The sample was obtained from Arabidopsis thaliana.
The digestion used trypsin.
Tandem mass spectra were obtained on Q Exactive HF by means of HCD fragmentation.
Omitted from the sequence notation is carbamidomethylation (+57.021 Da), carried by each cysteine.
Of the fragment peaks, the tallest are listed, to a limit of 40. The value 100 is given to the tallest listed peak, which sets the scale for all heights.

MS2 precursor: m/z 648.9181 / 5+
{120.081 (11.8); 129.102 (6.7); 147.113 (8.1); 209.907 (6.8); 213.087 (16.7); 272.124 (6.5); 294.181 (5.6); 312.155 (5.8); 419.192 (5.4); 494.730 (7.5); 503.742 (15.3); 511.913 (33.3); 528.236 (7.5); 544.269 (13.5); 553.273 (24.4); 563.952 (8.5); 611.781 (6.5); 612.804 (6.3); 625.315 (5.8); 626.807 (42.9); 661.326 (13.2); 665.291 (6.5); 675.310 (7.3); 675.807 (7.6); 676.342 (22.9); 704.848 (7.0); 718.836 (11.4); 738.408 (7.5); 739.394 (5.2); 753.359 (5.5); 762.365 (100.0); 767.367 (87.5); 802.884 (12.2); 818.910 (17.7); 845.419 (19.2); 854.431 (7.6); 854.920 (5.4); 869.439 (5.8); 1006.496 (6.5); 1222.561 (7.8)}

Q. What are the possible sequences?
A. RQAEGPEHTVFVGDLAPDVTDHMLTETFK (prob. 99%)

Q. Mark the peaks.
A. 120.081 imm. F, 129.102 y1-H2O, 147.113 y1, 213.087 int PD, 272.124 int VGD, 294.181 y2, 312.155 int PDV, 419.192 int FVGD, 494.730 b9-H2O^2, 503.742 b9^2, 511.913 y13^3, 544.269 b10-H2O^2, 553.273 b10^2, 611.781 y10^2, 625.315 y5, 626.807 b11^2, 661.326 y11^2, 665.291 int PDVTDH, 676.342 b12^2, 704.848 b13^2, 718.836 y12^2, 738.408 y6, 753.359 b14-H2O^2, 762.365 b14^2, 767.367 y13^2, 802.884 y14^2, 818.910 b15^2, 845.419 b16-H2O^2, 854.431 b16^2, 869.439 y7, 1006.496 y8, 1222.561 y10

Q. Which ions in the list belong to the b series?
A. b9, b10, b11, b12, b13, b14, b15 and b16.

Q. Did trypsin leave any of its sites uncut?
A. 1, after R1.